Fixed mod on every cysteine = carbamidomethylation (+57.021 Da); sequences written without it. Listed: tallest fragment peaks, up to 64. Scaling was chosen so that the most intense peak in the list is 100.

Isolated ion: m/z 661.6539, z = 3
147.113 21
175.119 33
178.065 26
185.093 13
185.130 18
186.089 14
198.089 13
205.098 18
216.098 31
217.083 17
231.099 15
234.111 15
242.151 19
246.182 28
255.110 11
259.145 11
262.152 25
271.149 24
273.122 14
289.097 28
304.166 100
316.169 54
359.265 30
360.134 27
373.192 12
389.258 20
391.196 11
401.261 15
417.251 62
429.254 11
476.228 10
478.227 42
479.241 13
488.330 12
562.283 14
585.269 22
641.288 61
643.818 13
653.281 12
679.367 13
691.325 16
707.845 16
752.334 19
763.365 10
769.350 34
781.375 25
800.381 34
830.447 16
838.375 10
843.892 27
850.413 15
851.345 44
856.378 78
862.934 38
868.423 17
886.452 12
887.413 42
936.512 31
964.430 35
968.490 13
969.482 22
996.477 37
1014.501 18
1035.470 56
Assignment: EETSRPVSQLSQYSESR
Estimated confidence: almost certain
Modifications: none
Formula: C81H131N25O33
Theoretical neutral mass: 1981.9341 Da
Precursor error: +2.9 ppm
Explained intensity: 27%
Cleavages seen: 8 of 16
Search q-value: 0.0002
Measured neutral mass: 1981.940 Da
Order not fixed by the main ion series: T3-L10
Explained peaks: 175.119: y1+, 231.099: a2+, 262.152: y2+, 391.196: y3+, 476.228: y8-H2O++, 478.227: y4+, 585.269: b5-H2O+, 641.288: y5+, 769.350: y6+, 838.375: y7-H2O+, 856.378: y7+, 862.934: y15++, 868.423: b8-H2O+, 996.477: b9-H2O+

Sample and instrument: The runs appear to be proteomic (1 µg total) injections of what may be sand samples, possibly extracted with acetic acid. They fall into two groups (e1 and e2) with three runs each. Digested with trypsin. Method used for fragmentation: HCD.